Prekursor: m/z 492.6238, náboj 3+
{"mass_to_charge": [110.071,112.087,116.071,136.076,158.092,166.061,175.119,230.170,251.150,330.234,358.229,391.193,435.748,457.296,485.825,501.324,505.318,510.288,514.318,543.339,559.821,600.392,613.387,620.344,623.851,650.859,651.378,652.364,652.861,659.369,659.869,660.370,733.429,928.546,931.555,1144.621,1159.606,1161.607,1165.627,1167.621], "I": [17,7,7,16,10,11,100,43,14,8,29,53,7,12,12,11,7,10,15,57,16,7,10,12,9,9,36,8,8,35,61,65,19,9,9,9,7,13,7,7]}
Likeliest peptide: (tmt)-QVGVK(tmt)DTDR, confident, 99%
Explained intensity: 52%
Cleavages seen: 7 of 8
Precursor neutral mass: 1474.850 Da
Order not shown by the fragments: T7-D8
Assigned peaks: y1 at 175.119; y3 at 391.193; y7²⁺ at 510.288; y8²⁺ at 559.821; b1 at 358.229; b2 at 457.296; b3 at 514.318; b4 at 613.387; b5²⁺ at 485.825; b6²⁺ at 543.339; b8²⁺ at 651.378; y1-NH3 at 158.092; a1 at 330.234; immonium R-NH3 at 112.087; cleaved tag at 230.170

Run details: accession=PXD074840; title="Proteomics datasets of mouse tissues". Origin (species): Mus musculus. Sample details: strain: C57BL/6N; sex: male and female mixed in TMT set. Proteolytic enzyme: trypsin. The fragmentation method was HCD, and the measurements were made on Orbitrap Exploris 240.